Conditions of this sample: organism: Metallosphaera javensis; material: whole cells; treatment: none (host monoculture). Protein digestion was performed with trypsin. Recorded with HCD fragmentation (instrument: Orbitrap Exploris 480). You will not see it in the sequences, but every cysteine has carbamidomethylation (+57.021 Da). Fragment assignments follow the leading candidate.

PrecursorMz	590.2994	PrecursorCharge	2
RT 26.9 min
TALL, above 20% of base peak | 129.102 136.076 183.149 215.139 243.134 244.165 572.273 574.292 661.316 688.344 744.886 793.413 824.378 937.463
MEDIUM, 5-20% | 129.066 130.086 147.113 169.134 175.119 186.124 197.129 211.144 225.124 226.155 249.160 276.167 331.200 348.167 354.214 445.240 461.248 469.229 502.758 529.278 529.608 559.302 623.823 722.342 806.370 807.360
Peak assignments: 129.102 -> y1-H2O+, 130.086 -> y1-NH3+, 136.076 -> imm. Y, 147.113 -> y1+, 215.139 -> a2+, 225.124 -> b2-H2O+, 226.155 -> y2-H2O+, 243.134 -> b2+, 244.165 -> y2+, 331.200 -> y3+, 445.240 -> y4+, 661.316 -> y6+, 806.370 -> y7-H2O+, 824.378 -> y7+, 937.463 -> y8+
ID: EIIYSENSPK
Confidence in the match: confident, 99%
Mass error: +2.0 ppm | Share of listed intensity explained: 55% | Cleavages seen: 7 of 9 | Measured neutral mass: 1178.584 Da